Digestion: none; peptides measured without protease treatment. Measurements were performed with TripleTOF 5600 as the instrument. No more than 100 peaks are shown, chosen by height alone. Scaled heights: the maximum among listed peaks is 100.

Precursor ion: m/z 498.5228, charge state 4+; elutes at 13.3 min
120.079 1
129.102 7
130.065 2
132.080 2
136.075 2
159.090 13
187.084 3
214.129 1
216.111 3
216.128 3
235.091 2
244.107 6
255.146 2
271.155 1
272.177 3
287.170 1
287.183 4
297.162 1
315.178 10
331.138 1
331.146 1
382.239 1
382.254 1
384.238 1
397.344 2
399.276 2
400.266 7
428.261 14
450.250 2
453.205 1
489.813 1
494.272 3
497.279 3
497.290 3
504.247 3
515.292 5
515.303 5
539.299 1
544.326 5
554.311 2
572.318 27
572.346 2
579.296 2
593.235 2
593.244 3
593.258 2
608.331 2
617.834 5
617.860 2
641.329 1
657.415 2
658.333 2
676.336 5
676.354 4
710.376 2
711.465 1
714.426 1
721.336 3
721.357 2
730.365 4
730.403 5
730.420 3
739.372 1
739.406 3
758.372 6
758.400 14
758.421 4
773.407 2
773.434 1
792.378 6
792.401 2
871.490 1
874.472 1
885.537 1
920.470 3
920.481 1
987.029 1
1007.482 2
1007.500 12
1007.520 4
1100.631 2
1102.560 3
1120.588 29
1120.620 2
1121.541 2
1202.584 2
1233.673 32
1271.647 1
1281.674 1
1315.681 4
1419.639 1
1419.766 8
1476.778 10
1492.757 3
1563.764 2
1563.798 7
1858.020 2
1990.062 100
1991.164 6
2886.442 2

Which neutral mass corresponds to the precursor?
First m/z − 1.00728, then × 4: 1990.062 Da.

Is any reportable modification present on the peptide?
No modifications to list.

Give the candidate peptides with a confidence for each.
RGTLSGWILSKAKKDDTD
Posterior probability: 99%

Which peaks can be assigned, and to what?
imm W 159.09; b2 214.13; int(GW-28) 216.11; y2 235.09; int(GW) 244.11; int(SKA) 287.17; a3 287.18; b3-18 297.16; b3 315.18; int(SGW) 331.14; a4 400.27; b4 428.26; precursor-17^4+ 494.27; y9^2+ 504.25; b5 515.29; a6 544.33; b6-18 554.31; b6 572.32; y5 593.24; y11-18^2+ 608.33; y12^2+ 710.38; y6 721.34; y13-17^2+ 730.37; a7 730.40; b7 758.40; y14-18^2+ 773.41; y7 792.38; b8 871.49; y8 920.47; y9 1007.50; y10-18 1102.56; y10 1120.59; y11 1233.67; y12 1419.77; y13 1476.78; y14 1563.80; b17 1858.02

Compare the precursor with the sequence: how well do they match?
The theoretical m/z is 498.5194, which gives an error of +6.9 ppm.

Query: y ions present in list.
y2, y5, y6, y7, y8, y9, y10, y11, y12, y13 and y14.

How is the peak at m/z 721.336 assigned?
The peak at m/z 721.336 is assigned to y6, which represents the last 6 residues (KKDDTD), charge 1+.

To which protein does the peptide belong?
Calnexin (CANX, P27824), residues 77 to 94.